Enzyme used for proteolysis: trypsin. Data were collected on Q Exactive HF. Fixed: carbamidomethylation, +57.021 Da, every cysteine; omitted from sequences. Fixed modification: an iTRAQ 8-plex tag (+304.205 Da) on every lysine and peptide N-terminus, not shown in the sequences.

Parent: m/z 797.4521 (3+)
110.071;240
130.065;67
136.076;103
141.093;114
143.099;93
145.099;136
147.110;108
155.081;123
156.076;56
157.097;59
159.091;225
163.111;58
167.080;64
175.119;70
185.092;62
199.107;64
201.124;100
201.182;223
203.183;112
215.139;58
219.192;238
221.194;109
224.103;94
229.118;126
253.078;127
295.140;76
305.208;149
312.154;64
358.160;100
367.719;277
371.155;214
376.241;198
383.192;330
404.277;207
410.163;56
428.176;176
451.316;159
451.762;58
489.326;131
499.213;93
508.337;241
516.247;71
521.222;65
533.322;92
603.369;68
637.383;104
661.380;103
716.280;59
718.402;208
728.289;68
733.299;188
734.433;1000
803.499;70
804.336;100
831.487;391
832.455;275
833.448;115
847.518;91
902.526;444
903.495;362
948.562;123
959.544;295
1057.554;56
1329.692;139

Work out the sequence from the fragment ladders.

Precursor m/z = 797.4521, charge = 3+, neutral mass = 2389.334 Da.

y ions read from the C-terminal end; the starting point is water plus a proton (19.018):
y1 451.316: +432.298 = K(+304.21)
y2 508.337: +57.021 = G
y3 637.383: +129.046 = E
y4 734.433: +97.050 = P
y5 847.518: +113.085 = L/I
y6 948.562: +101.044 = T
The whole peptide (MH+) lies 1441.78 above the last y ion, matching a gap, left open

b series, reading in from the N-terminus, initial value a proton (1.007):
b1 404.277: +403.270 = V with the terminal +304.21
b2 533.322: +129.045 = E
b(n) 661.380: +128.058 = a gap that fits Q, or A + G (order open)
b(n) 718.402: +57.022 = G
b(n) 831.487: +113.085 = L/I
b(n) 902.526: +71.039 = A
b(n) 959.544: +57.018 = G
b(n) 1329.692: +370.148 = a gap, left open

Between the cleavages of b 1329.692 and y 948.562, by the precursor mass: 113.10 = L/I

Reading, N- to C-terminus: VE<128.058>GLAG<370.148>LTLPEGK (unresolved stretches are given as masses). Any L could be I.

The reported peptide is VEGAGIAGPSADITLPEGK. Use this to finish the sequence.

- GA: calculated 128.059, observed 128.058
- PSAD: calculated 370.149, observed 370.148
Calculated mass 2389.331 Da; observed 2389.334 Da.

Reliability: very high
Peak annotations:
- 451.316: y1 +K
- 508.337: y2 +G
- 637.383: y3 +E
- 734.433: y4 +P
- 367.719: y4++
- 847.518: y5 +L
- 948.562: y6 +T
- 404.277: b1 +V
- 533.322: b2 +E
- 661.380: b4 +GA
- 718.402: b5 +G
- 831.487: b6 +I
- 902.526: b7 +A
- 959.544: b8 +G
- 1329.692: b12
- 371.155: internal PSAD